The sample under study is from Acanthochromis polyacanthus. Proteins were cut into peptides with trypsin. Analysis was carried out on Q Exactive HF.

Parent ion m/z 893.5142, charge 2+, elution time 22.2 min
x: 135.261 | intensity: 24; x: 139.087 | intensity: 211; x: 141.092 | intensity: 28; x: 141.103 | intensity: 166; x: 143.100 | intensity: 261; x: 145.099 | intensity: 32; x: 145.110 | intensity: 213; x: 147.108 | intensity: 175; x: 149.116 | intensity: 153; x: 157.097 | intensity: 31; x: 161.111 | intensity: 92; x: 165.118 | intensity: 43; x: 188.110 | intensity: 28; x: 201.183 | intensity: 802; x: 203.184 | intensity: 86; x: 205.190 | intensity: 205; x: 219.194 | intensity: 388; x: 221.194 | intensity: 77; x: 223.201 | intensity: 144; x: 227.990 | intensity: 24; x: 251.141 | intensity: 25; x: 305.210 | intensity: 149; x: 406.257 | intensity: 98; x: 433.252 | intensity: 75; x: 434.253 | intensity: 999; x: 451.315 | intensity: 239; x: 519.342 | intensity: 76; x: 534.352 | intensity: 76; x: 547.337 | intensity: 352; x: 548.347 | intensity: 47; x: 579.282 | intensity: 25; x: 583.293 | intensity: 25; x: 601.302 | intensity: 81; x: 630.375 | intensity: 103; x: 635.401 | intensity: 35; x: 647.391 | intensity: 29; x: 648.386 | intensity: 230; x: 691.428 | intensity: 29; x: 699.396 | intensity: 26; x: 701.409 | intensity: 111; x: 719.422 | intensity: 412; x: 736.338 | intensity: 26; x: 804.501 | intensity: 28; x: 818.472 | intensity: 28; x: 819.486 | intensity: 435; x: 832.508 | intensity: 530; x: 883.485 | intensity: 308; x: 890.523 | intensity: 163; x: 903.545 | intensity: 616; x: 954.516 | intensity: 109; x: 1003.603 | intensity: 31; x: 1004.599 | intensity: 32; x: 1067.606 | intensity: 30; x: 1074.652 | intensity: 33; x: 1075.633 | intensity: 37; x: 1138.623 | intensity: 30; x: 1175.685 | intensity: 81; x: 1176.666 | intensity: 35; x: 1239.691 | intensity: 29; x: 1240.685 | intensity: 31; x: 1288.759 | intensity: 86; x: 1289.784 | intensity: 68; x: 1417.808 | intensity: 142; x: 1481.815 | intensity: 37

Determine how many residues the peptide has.
A total of 11 residues.

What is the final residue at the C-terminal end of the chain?
Lysine, symbol K.

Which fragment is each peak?
cleaved tag (305.21), a1 (406.26), b1 (434.25), y1 (451.32), a2 (519.34), y2-CH4SO (534.35), b2 (547.34), b3-H2O (630.38), y3-CH4SO (635.40), b3 (648.39), a4 (691.43), y3 (699.40), b4-H2O (701.41), b4 (719.42), y5-CH4SO (819.49), b5 (832.51), y5 (883.49), y6-CH4SO (890.52), b6 (903.55), y6 (954.52), y7-CH4SO (1003.60), y7-CH4SO M+1 (1004.60), y7 (1067.61), y9-CH4SO (1175.69), y9 (1239.69), y9 M+1 (1240.69)

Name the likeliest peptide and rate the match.
  (+304.21)-EITALAPSTM(+15.99)K(+304.21): confident, 99%

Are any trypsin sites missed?
No, none.

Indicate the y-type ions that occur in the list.
y1, y3, y5, y6, y7 and y9.